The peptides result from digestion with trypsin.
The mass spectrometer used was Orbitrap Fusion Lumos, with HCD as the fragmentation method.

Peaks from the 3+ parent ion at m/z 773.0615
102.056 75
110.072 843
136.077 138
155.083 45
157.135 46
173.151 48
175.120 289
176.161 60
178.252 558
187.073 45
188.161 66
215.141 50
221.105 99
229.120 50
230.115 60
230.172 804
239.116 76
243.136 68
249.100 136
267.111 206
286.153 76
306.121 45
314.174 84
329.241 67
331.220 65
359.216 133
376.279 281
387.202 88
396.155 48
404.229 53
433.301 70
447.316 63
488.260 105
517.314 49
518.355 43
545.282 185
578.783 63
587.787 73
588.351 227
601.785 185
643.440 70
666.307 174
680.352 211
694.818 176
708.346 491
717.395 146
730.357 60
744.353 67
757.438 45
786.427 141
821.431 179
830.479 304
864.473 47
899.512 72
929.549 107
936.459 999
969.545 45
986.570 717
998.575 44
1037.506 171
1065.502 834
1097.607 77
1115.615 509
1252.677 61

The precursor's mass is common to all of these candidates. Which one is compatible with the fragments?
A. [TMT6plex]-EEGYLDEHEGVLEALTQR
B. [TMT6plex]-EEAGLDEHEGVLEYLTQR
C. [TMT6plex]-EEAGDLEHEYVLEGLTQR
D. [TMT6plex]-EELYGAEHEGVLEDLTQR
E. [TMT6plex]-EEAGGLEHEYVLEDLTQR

[TMT6plex]-EEGYLDEHEGVLEALTQR, choice A.

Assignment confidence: 99%
Labelled peaks: 936.46 [b6], 110.07 [imm H], 1065.50 [b7], 230.17 [tag ion], 986.57 [y9], 1115.62 [y10], 708.35 [b4], 830.48 [y7], 175.12 [y1], 588.35 [y5], 680.35 [a4], 267.11 [internal EH], 545.28 [b3], 601.79 [b8++], 821.43 [b5], 694.82 [b10++], 666.31 [b9++], 1037.51 [a7], 717.40 [y6], 136.08 [imm Y], 249.10 [internal EH-H2O], 359.22 [b1], 929.55 [y8], 488.26 [b2], 387.20 [y3-NH3], 314.17 [internal LEA], 1097.61 [y10-H2O], 286.15 [y2-NH3], 239.12 [internal EH-CO], 102.06 [imm E], 243.14 [internal LE], 744.35 [b11++], 331.22 [a1], 1252.68 [y11], 230.12 [internal TQ], 404.23 [y3], 215.14 [internal LT], 229.12 [internal LD], 517.31 [y4], 396.16 [internal EHE], 969.55 [y9-NH3], 187.07 [internal EG]